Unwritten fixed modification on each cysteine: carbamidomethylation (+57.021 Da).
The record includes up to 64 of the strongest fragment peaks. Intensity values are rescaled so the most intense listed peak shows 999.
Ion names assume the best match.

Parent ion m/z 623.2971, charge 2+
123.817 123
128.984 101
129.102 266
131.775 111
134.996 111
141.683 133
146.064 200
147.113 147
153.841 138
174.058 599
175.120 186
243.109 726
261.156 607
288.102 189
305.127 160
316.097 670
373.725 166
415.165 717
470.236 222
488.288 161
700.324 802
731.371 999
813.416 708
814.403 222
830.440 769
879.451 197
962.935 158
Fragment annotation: 147.113 -> y1 +K | 261.156 -> y2 +N | 488.288 -> y4 +NI | 731.371 -> y6 +DQ | 830.440 -> y7 +V | 174.058 -> b1 +(+42.01)-M | 288.102 -> b2 +N | 129.102 -> y1-H2O | 813.416 -> y7-NH3 | 146.064 -> a1 | 243.109 -> int. NQ | 470.236 -> int. QNIN
Match: (+42.01)-MNQVDQNINK
ID confidence: very strong
Mods: acetylation on the N-terminus | Explained intensity: 58% | Bond coverage: 7 of 9 | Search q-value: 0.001 | Observed mass: 1244.580 Da | Order taken from the database: D5-Q6, N7-I8

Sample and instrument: Species listed for the study: Spodoptera frugiperda and Trichoplusia ni. Sample conditions: strain: High Five; material: cells; extract: tryptic peptides, high pH reversed-phase prefractionated; method: MaxQuant Andromeda peak list, HCD FTMS. The protein sample was treated with trypsin for digestion. Fragment m/z values are singly charged equivalents where a charge could be assigned, and as recorded otherwise.